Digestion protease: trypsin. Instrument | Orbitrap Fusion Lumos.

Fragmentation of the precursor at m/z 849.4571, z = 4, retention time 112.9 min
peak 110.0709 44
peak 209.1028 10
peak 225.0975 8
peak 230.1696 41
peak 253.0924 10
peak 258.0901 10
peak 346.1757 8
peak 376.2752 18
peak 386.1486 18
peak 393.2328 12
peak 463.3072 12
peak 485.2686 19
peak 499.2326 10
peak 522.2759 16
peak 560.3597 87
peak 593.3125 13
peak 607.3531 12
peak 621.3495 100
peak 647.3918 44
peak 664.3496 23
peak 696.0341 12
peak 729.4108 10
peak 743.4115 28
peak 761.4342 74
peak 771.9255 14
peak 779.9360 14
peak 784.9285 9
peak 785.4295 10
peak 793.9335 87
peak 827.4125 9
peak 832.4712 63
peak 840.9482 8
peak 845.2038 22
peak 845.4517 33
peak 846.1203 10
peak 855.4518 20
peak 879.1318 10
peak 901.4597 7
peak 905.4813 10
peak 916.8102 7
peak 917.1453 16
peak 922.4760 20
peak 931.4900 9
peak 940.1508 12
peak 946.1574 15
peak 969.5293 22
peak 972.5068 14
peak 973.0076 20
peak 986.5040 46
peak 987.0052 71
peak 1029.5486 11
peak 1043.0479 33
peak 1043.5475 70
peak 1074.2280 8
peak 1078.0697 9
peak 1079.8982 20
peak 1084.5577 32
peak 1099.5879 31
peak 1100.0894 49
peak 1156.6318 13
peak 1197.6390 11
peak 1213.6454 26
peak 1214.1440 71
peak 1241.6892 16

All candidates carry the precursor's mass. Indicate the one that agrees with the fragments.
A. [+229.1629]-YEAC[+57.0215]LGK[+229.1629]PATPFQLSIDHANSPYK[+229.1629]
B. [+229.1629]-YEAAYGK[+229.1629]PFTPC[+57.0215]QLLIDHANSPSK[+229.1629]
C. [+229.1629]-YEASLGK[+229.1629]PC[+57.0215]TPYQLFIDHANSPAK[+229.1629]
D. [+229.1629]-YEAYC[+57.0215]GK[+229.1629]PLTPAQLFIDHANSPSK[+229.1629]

Final answer: B, [+229.1629]-YEAAYGK[+229.1629]PFTPC[+57.0215]QLLIDHANSPSK[+229.1629]. b and y ions matched in the spectrum: 4 for A, 25 for B, 5 for C and 18 for D.

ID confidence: 99%
Annotation:
m/z 621.3495: b7^2+
m/z 793.9335: b10^2+
m/z 560.3597: y3
m/z 761.4342: y5
m/z 1214.1440: b17^2+ isotope
m/z 987.0052: b13^2+ isotope
m/z 1043.5475: b14^2+ isotope
m/z 832.4712: y6
m/z 1100.0894: b15^2+ isotope
m/z 986.5040: b13^2+
m/z 647.3918: y4
m/z 110.0709: Imm-H
m/z 230.1696: cleaved tag
m/z 1043.0479: b14^2+
m/z 845.4517: precursor-NH3^4+ isotope
m/z 1084.5577: y8
m/z 1099.5879: b15^2+
m/z 743.4115: b9^2+
m/z 1213.6454: b17^2+
m/z 664.3496: b4
m/z 845.2038: precursor-NH3^4+
m/z 969.5293: y7
m/z 922.4760: b12^2+
m/z 485.2686: y7^2+
m/z 376.2752: y1
m/z 386.1486: internal PC[+57.0215]Q
m/z 917.1453: b20^3+ isotope
m/z 522.2759: b2
m/z 1241.6892: b7
m/z 593.3125: b3
m/z 393.2328: b1
m/z 463.3072: y2
m/z 1197.6390: y9
m/z 209.1028: internal HA
m/z 253.0924: internal DH
m/z 785.4295: b10-H2O^2+ isotope
m/z 499.2326: internal PC[+57.0215]QL
m/z 258.0901: internal PC[+57.0215]
m/z 827.4125: b5
m/z 784.9285: b10-H2O^2+
m/z 225.0975: internal DH-CO
m/z 346.1757: internal PFT
m/z 916.8102: b20^3+